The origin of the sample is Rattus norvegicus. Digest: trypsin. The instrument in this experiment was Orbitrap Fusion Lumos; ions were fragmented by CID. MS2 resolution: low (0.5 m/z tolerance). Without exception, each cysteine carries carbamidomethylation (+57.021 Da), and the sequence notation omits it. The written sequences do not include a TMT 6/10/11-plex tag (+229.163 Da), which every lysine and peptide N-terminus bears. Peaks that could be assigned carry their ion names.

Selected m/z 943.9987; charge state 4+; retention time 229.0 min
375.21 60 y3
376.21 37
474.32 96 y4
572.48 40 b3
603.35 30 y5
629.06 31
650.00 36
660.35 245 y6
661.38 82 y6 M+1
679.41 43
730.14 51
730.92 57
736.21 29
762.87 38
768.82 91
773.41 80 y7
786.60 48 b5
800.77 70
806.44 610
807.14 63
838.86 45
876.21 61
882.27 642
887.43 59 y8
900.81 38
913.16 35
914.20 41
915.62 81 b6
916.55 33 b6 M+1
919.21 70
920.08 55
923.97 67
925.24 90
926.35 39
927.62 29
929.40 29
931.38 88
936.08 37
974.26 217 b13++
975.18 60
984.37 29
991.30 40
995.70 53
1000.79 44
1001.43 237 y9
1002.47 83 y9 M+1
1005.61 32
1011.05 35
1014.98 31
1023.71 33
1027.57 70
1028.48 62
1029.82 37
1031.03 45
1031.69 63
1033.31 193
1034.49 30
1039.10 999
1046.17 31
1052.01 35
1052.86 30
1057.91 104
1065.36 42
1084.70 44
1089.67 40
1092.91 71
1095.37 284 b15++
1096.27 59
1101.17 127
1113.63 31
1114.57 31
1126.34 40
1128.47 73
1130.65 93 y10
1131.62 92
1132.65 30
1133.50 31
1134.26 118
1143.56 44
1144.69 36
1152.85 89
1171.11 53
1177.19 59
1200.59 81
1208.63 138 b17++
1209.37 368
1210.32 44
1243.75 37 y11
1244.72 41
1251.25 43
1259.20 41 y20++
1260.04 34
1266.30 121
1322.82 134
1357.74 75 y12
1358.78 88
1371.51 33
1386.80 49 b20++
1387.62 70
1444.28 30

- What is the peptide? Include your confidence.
  TLQTLEIDLDSMKNQNINLENNLGEVEAR
Certainty: high, 99%

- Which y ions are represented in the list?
  y3, y4, y5, y6, y7, y8, y9, y10, y11, y12 and y20.

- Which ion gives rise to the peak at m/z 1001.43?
  m/z 1001.43 is assigned as y9, that is, the last 9 residues (NNLGEVEAR), charge 1+.